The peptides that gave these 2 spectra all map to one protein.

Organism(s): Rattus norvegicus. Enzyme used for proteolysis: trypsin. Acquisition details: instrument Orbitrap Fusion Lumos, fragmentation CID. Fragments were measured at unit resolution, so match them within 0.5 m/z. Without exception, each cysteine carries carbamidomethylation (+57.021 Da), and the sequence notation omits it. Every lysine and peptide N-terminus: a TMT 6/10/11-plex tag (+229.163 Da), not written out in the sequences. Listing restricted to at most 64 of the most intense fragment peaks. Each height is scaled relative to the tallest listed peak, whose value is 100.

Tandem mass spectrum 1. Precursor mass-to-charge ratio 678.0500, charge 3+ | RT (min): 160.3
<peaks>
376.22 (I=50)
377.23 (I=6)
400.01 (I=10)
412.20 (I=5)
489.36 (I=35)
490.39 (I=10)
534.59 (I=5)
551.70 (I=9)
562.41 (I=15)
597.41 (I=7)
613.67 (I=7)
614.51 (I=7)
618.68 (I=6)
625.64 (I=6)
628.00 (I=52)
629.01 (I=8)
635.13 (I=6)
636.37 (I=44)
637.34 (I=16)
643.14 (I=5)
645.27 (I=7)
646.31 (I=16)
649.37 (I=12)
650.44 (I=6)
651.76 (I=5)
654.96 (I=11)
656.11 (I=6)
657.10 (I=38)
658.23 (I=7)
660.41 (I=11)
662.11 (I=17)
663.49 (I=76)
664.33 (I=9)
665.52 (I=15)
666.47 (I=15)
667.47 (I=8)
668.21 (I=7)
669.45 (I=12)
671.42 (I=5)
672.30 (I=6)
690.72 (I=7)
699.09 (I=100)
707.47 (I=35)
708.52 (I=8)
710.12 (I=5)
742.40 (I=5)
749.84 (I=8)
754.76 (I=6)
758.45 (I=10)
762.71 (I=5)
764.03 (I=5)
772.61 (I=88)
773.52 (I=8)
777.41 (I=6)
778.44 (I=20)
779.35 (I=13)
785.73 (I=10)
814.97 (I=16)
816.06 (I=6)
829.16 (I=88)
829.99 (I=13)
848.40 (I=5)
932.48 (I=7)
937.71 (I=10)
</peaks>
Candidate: THQNIVSNMAAFLK (high, 99%)
What each peak is:
y1: 376.22
y1 M+1: 377.23
b5²⁺: 412.20
y2: 489.36
y2 M+1: 490.39
b8²⁺: 562.41
b9²⁺: 628.00
y3: 636.37
y3 M+1: 637.34
y10²⁺: 662.11
b10²⁺: 663.49
b11²⁺: 699.09
y4: 707.47
y4 M+1: 708.52
b12²⁺: 772.61
y5: 778.44
y5 M+1: 779.35
b13²⁺: 829.16

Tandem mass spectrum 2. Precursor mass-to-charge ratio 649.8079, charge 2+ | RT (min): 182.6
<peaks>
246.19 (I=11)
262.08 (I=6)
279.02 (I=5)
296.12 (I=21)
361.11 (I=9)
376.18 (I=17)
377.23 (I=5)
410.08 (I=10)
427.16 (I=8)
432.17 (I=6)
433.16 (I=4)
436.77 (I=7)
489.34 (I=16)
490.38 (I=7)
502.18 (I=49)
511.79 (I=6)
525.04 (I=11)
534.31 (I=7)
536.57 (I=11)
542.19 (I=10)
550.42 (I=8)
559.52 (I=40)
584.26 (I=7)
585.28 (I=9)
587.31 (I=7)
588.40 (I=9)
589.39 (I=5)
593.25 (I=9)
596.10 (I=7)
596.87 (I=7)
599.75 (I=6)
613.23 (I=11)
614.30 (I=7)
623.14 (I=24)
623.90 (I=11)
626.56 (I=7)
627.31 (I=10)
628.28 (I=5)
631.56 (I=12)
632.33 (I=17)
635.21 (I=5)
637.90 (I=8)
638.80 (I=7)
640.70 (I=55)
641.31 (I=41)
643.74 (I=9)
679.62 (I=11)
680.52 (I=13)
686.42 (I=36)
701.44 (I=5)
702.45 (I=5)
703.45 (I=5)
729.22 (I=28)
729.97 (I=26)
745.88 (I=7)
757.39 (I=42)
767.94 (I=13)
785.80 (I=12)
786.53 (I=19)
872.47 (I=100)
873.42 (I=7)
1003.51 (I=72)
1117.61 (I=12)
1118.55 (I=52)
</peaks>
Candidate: LEDVADMNY (high, 99%)
What each peak is:
y2-NH3: 279.02
y2: 296.12
y3-NH3: 410.08
y3: 427.16
y4: 542.19
a3: 559.52
b3: 587.31
y5: 613.23
precursor-H2O²⁺: 640.70
b4: 686.42
b5: 757.39
b6: 872.47
b6 M+1: 873.42
b7: 1003.51
b8: 1117.61

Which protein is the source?
Long-chain-fatty-acid--CoA ligase 5 (Acsl5, O88813).

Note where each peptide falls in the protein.
THQNIVSNMAAFLK (274-287), LEDVADMNY (476-484).

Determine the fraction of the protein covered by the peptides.
23 of 683 residues (3%).